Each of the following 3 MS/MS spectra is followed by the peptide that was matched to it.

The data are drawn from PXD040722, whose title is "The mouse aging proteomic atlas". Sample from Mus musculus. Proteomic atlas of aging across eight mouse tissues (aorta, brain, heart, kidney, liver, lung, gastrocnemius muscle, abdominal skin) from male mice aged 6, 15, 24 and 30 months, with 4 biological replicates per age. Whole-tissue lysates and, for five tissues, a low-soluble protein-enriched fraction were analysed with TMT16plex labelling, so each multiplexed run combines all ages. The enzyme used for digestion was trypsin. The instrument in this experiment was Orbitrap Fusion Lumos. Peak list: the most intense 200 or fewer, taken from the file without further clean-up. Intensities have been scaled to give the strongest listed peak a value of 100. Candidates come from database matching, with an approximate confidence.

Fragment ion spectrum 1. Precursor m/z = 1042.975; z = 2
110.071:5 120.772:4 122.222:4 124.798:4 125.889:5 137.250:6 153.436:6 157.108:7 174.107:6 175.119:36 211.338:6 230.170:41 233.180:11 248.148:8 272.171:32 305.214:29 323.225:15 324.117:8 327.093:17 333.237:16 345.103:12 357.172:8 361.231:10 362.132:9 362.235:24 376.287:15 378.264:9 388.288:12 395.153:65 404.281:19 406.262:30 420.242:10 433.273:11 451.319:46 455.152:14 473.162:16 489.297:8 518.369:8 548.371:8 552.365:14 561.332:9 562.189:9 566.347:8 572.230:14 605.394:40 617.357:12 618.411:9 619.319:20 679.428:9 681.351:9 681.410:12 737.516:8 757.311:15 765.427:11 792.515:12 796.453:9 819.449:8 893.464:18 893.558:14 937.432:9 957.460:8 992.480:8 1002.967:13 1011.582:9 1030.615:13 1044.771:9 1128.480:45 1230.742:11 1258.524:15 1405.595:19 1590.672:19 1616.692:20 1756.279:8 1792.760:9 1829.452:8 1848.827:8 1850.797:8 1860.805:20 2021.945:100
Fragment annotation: y1-H2O (157.11), y1 (175.12), intact tag (305.21), y2 (324.12), a1 (378.26), y3 (395.15), b1 (406.26), b2-CH4SO (489.30), b3-CH4SO (617.36), b3 (681.35), b5-CH4SO (893.46), b5 (957.46), y10 (1128.48)
Likeliest peptide: [+304.2071]-TM[+15.9949]QFEPSTAVYDAC[+45.9877]R 90%

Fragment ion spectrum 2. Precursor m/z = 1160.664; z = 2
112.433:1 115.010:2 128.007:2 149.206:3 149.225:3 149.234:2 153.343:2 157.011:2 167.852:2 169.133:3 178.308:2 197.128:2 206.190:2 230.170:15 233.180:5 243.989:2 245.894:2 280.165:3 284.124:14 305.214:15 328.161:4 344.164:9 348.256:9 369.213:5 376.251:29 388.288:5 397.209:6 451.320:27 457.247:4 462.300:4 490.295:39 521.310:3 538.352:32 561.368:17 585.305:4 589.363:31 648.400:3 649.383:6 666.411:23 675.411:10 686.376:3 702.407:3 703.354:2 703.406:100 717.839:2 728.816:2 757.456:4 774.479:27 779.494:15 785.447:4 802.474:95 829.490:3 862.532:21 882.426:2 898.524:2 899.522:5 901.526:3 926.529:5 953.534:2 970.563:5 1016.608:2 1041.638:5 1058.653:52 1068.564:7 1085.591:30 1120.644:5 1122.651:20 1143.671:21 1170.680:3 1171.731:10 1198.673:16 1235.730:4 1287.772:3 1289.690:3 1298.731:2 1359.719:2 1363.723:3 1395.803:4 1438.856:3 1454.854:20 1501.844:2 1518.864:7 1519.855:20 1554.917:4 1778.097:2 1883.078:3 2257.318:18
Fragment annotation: VP-CO internal (169.13), VP internal (197.13), PAD internal (284.12), intact tag (305.21), NVN internal (328.16), PVM[Oxidation] internal (344.16), a1 (348.26), b1 (376.25), PADI internal (397.21), y1 (451.32), IPVM[Oxidation] internal (457.25), a2 (462.30), b2 (490.30), y2 (538.35), a3 (561.37), PVM[Oxidation]LQ internal (585.31), b3 (589.36), y3-H2O (648.40), y3-NH3 (649.38), y3 (666.41), a4 (675.41), b4-NH3 (686.38), b4 (703.41), a5 (774.48), y4 (779.49), b5-NH3 (785.45), b5 (802.47), y5-CH4SO (862.53), b6 (899.52), y5 (926.53), b7-NH3 (953.53), b7 (970.56), y7-CH4SO (1058.65), b8-NH3 (1068.56), b8 (1085.59), y7 (1122.65), a9 (1170.68), y8-CH4SO (1171.73), b9 (1198.67), y8 (1235.73), y11-CH4SO (1454.85), y11 (1518.86)
Likeliest peptide: [TMTpro]-ANVNVPADIPVM[Oxidation]LQSK[TMTpro] 99%
Mods: a TMTpro tag on the N-terminus, oxidation on M12 and a TMTpro tag on K16 | Chemical formula: C90[13C]14H176N22[15N]4O30S | Theoretical neutral mass: 2319.3117 Da

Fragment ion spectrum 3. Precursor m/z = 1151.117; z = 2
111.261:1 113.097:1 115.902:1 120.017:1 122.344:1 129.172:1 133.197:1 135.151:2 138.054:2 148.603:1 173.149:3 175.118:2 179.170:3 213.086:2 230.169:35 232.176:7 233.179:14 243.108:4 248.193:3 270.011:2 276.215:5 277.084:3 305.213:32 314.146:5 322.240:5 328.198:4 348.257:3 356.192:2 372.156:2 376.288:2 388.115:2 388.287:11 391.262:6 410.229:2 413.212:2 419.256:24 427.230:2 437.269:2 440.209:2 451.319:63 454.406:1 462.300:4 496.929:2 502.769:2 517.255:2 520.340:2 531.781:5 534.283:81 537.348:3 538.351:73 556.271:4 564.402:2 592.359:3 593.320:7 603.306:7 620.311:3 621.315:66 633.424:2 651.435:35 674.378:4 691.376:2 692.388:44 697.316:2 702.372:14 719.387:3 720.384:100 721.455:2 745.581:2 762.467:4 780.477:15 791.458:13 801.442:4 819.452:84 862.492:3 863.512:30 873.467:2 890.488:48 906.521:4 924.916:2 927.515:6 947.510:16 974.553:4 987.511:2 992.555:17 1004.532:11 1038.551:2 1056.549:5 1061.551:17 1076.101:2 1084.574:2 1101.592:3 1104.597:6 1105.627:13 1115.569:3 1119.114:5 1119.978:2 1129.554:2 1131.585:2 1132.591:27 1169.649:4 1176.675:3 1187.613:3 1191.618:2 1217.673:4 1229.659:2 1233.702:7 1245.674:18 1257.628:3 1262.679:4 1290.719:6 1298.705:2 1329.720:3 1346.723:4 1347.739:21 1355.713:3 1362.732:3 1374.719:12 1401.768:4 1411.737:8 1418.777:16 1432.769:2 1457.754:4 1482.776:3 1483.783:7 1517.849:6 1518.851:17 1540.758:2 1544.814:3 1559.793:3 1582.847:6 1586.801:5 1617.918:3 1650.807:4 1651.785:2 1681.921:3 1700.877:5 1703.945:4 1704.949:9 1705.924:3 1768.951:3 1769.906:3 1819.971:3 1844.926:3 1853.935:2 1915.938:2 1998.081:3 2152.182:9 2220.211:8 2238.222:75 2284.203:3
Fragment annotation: tag reporter (135.15), AGGG internal (243.11), EM[Oxidation] internal (277.08), intact tag (305.21), a1 (391.26), b1 (419.26), y1 (451.32), b2-NH3 (517.26), y2-H2O (520.34), b2 (534.28), y2 (538.35), a3 (593.32), b3-H2O (603.31), b3 (621.32), y3-H2O (633.42), y3 (651.44), a4 (692.39), b4-H2O (702.37), b4 (720.38), y4-H2O (762.47), y4 (780.48), a5 (791.46), b5-H2O (801.44), b5 (819.45), a6 (862.49), y5-CH4SO (863.51), b6-NH3 (873.47), b6 (890.49), y5 (927.52), b7 (947.51), b8-NH3 (987.51), y6-CH4SO (992.56), b8 (1004.53), y6-H2O (1038.55), y6 (1056.55), b9 (1061.55), a10 (1104.60), b10-NH3 (1115.57), p-CH4SO++ (1119.11), b10 (1132.59), y7 (1169.65), y8-CH4SO (1176.68), a11 (1217.67), y9-CH4SO (1233.70), b11 (1245.67), y10-CH4SO (1290.72), a12 (1346.72), y11-CH4SO (1347.74), b12 (1374.72), y11 (1411.74), y12-CH4SO (1418.78), b13-CH4SO (1457.75), y12 (1482.78), y13-CH4SO (1517.85), b14-CH4SO (1586.80), b14 (1650.81), y15-CH4SO (1703.95)
Likeliest peptide: [TMTpro]-NDSVVAGGGAIEM[Oxidation]ELSK[TMTpro] 99%
Mods: a TMTpro tag on the N-terminus, oxidation on M13 and a TMTpro tag on K17 | Chemical formula: C85[13C]14H167N21[15N]4O34S | Theoretical neutral mass: 2300.2179 Da